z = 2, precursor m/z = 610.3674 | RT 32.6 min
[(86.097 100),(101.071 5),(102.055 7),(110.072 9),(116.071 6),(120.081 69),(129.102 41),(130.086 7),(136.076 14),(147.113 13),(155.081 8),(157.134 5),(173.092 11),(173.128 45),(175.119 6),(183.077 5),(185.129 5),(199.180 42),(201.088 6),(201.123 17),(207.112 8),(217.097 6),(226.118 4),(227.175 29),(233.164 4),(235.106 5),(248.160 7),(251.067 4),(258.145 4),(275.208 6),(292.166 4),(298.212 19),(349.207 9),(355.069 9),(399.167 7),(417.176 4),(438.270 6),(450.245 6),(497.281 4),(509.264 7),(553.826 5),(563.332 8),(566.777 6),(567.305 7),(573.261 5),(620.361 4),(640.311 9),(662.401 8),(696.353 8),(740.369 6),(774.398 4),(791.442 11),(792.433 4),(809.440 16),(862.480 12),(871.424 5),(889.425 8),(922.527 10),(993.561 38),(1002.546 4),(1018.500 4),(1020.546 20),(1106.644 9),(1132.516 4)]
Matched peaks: 86.097: imm. L/I, 102.055: imm. E, 129.102: y1-H2O, 130.086: y1-NH3, 136.076: imm. Y, 147.113: y1, 157.134: int. LA-CO, 185.129: int. LA, 199.180: a2, 227.175: b2, 275.208: y2, 292.166: int. YK, 298.212: b3, 438.270: y3, 497.281: y8++, 553.826: y9++, 696.353: y5, 809.440: y6, 922.527: y7, 993.561: y8, 1106.644: y9
Possible peptides:
  ILALLEEYKK (confidence 99%)
Chemical formula: C58H98N12O16; Mass error: -1.7 ppm; Matched intensity: 49%; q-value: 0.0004; Protein match: Uncharacterized protein (pdam_00013787, A0A3M6UFL9); Neutral mass: 1218.720 Da; Order not fixed by the main ion series: none
Probable co-eluting peptide: SLGTAEVIFQR (2+), giving 175.119: y1, 201.123: b2, 258.145: b3, 450.245: y3, 563.332: y4, 662.401: y5, 791.442: y6, 862.480: y7, 1020.546: y9

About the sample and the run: Sample from Pocillopora acuta. Digestion enzyme: trypsin. The instrument in this experiment was Q Exactive HF; ions were fragmented by HCD.